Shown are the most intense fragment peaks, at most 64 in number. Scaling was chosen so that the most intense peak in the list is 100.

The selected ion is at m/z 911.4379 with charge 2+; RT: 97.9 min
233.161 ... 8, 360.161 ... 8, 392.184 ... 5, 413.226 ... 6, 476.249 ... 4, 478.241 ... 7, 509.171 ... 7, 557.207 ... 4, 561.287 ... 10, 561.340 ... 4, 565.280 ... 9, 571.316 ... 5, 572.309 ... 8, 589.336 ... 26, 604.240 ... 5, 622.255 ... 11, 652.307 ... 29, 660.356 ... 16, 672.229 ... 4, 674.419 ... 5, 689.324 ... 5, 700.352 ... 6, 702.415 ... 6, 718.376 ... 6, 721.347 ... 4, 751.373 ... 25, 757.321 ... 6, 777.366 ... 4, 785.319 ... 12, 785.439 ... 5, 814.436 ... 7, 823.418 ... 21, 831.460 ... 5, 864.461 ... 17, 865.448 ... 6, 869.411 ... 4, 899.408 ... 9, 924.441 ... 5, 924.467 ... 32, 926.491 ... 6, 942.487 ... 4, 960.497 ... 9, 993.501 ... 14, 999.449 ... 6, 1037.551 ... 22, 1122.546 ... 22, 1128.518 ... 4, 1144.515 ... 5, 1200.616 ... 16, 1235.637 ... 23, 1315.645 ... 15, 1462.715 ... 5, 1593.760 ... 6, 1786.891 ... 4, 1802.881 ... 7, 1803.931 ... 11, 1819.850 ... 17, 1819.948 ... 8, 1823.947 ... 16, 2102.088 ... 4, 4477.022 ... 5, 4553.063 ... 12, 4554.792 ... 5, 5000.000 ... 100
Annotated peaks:
- y5, 561.287
- y6, 660.356
- y7, 823.418
- y8, 924.467
- y9, 1037.551
- y10, 1200.616
- y11, 1315.645
- y12, 1462.715
- y13, 1593.760
- b3, 360.161
- b5, 622.255
- b6, 785.319
- b8, 999.449
- b5-18, 604.240
- b9-18, 1144.515
- a6, 757.321
- int DYL, 392.184
- int DMFD, 509.171
- int MFDY, 557.207
Match: LDMFDYLTYVEDGLK
Certainty: confident, 99%
Runners-up: n/a
Modifications: none | Calculated mass: 1820.8543 Da | Mass error: +3.8 ppm | Bonds covered: 9 of 14 | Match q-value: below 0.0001 | Order not fixed by the main ion series: L1-D2, E11-K15

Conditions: The material is from Adineta vaga. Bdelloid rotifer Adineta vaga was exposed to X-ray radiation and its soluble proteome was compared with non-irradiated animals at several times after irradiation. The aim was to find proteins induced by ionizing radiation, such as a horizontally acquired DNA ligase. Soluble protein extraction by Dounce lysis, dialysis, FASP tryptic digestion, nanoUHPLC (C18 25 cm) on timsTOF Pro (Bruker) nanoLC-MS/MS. Recorded for this sample: material: whole animal soluble protein extract. The proteins underwent trypsin digestion. The instrument used was timsTOF Pro.